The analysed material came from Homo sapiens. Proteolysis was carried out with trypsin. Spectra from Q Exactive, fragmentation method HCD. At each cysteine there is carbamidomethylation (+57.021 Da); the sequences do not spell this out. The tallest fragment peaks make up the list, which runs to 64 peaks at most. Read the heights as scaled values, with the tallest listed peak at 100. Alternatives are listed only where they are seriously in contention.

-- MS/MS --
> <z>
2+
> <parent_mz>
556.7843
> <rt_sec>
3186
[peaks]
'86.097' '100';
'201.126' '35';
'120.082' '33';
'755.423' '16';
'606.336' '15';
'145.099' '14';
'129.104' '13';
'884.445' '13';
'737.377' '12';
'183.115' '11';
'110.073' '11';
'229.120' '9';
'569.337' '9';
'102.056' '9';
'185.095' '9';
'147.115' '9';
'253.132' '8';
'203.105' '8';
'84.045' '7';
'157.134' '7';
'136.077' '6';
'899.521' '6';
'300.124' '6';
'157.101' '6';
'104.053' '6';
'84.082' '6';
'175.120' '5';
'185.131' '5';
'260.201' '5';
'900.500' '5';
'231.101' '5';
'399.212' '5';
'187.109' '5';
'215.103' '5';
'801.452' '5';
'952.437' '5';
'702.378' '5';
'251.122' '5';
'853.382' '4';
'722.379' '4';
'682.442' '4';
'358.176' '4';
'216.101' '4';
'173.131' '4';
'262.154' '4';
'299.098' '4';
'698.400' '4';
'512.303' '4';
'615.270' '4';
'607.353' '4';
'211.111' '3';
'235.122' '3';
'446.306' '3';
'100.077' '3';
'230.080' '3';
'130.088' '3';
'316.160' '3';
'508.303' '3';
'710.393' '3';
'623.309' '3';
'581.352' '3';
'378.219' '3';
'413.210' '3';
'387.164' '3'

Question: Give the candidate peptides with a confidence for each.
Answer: EVFMCSVLK
Est. probability: 0.99

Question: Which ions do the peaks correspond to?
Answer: [(147.115, "y1"), (260.201, "y2"), (446.306, "y4"), (606.336, "y5"), (737.377, "y6"), (884.445, "y7"), (229.120, "b2"), (853.382, "b7"), (129.104, "y1-H2O"), (130.088, "y1-NH3"), (211.111, "b2-H2O"), (358.176, "b3-H2O"), (102.056, "a1"), (201.126, "a2"), (187.109, "internal SV"), (84.045, "Imm-E-H2O"), (84.082, "Imm-K-NH3"), (86.097, "Imm-L/I"), (104.053, "Imm-M"), (120.082, "Imm-F")]

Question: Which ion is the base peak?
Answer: Ion Imm-L/I is the peak at m/z 86.097: the immonium ion of leucine or isoleucine.